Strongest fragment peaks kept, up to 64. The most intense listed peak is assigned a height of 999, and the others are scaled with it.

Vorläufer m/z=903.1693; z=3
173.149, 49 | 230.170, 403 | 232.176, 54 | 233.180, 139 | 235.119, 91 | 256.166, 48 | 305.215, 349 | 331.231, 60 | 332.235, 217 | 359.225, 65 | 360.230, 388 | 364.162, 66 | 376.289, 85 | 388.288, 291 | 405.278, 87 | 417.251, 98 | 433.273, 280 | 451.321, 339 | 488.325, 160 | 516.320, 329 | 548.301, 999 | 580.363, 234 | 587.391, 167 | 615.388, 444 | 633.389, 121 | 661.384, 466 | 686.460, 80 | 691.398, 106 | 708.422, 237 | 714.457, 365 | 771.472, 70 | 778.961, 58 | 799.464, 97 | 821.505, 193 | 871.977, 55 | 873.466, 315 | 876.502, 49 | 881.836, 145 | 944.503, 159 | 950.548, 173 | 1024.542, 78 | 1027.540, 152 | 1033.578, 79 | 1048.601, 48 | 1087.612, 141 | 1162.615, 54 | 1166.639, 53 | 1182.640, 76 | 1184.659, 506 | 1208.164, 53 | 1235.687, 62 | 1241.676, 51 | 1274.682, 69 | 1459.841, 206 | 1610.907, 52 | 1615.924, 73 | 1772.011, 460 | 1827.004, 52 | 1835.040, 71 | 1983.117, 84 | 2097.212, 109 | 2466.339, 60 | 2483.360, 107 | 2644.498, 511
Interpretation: [TMTpro]-QDLPDAM[Oxidation]K[TMTpro]PHEIQEK[TMTpro]
Match confidence: almost certain
PTMs: a TMTpro tag on the N-terminus, oxidation on M7, a TMTpro tag on K8 and a TMTpro tag on K15
Molecular formula: C100[13C]21H198N24[15N]6O36S
Precursor mass error: +1.0 ppm
Source protein: ADP-ribosylation factor 6 (Arf6, P62331)
Taxon: Mus musculus
Precursor neutral mass: 2706.486 Da
Order not fixed by the main ion series: P4-D5, M7-K8
Ion assignments:
m/z 305.215: tag ion
m/z 364.162: int PHE
m/z 405.278: a1
m/z 433.273: b1
m/z 451.321: y1
m/z 548.301: b2
m/z 580.363: y2
m/z 633.389: a3
m/z 661.384: b3
m/z 691.398: y3-NH3
m/z 708.422: y3
m/z 821.505: y4
m/z 873.466: b5
m/z 881.836: parent-CH4SO³⁺
m/z 944.503: b6
m/z 950.548: y5
m/z 1027.540: b7-CH4SO
m/z 1087.612: y6
m/z 1184.659: y7
m/z 1459.841: b8-CH4SO
m/z 1835.040: y10
m/z 1983.117: y12-CH4SO

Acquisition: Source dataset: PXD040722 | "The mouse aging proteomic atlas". Derived from Mus musculus. The proteins underwent trypsin digestion. Note that the instrument was Orbitrap Fusion Lumos.